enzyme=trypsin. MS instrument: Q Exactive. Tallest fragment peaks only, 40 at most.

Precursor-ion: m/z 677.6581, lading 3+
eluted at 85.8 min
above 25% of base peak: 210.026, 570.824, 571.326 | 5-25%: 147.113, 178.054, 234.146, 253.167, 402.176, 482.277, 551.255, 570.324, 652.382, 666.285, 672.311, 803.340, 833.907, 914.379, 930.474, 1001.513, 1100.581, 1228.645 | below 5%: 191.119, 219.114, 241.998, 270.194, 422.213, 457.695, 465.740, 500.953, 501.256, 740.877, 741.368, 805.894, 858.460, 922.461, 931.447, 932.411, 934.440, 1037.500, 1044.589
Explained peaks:
1001.513,b9
930.474,b8
803.340,y7
833.907,b15^2+
147.113,y1
234.146,y2
666.285,y6
402.176,y7^2+
253.167,b2-NH3
551.255,y5
652.382,b6
482.277,b4
914.379,y8-NH3
1100.581,b10
1228.645,b11
465.740,b8^2+
457.695,y8-NH3^2+
270.194,b2
740.877,b13^2+
422.213,y4
934.440,b17-NH3^2+
501.256,b9^2+
Assignment: IRPDIGYDAVQHDEGMSK
Reliability: 0.99
Lower-ranked matches: none
PTMs: none
Monoisotopic mass: 2029.9527 Da
Bonds covered: 13 of 17
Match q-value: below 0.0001
Residues whose order the peaks leave open: I1-R2, P3-D4, I5-G6, Y7-D8